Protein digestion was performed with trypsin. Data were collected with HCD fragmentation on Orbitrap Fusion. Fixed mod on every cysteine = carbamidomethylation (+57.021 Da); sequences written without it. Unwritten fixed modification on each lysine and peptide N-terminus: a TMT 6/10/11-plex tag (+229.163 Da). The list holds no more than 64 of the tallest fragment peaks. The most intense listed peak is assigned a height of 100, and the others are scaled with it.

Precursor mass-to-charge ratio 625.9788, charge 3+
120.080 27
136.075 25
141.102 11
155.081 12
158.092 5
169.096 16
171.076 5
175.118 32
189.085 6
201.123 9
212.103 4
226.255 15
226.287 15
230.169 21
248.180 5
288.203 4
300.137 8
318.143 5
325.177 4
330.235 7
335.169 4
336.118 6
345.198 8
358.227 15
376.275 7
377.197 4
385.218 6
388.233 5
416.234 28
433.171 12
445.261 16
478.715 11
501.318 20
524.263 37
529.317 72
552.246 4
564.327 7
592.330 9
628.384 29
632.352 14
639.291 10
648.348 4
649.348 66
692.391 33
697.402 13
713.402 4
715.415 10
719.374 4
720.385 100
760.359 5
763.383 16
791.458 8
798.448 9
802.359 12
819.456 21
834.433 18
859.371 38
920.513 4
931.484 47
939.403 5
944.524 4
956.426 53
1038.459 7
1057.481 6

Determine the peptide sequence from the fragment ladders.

Precursor record: m/z 625.9788 | charge 3+ | neutral mass 1874.915 Da.

y ladder, read from the C-terminal end, beginning with water plus a proton (19.018):
y1 175.118: +156.100 = R
y3 377.197: +202.079 = a gap, perhaps A + M, or T + T
y4 524.263: +147.066 = F
y5 639.291: +115.028 = D
y6 802.359: +163.068 = Y
y7 859.371: +57.012 = G
y8 956.426: +97.055 = P
y9 1057.481: +101.055 = T
Step from the last y ion to MH+: 818.44 = residues not identified by this step

b series, reading in from the N-terminus, initial value a proton (1.007):
b1 358.227: +357.220 = Q with the terminal +229.16
b2 445.261: +87.034 = S
b3 592.330: +147.069 = F
b4 649.348: +57.018 = G
b5 720.385: +71.037 = A
b6 819.456: +99.071 = V
b7 920.513: +101.057 = T

Putting the steps together: QSFGAVTPGYDF(202.079 Da)R. This is not a full sequence.

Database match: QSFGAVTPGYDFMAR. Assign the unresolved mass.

202.079: MA, 202.078 by calculation
Its calculated mass is 1874.919 Da, and the precursor gives 1874.915.

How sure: 0.99
Fragment assignments:
- 720.385: b5
- 649.348: b4
- 956.426: y8
- 859.371: y7
- 524.263: y4
- 692.391: a5
- 175.118: y1
- 120.080: imm. F
- 136.075: imm. Y
- 819.456: b6
- 230.169: cleaved tag
- 445.261: b2
- 358.227: b1
- 433.171: int. PGYD
- 155.081: int. PG
- 802.359: y6
- 478.715: y8++
- 639.291: y5
- 201.123: int. VT
- 592.330: b3
- 791.458: a6
- 564.327: a3
- 330.235: a1
- 336.118: int. GYD
- 1057.481: y9
- 158.092: y1-NH3
- 318.143: int. PGY
- 939.403: y8-NH3
- 920.513: b7
- 377.197: y3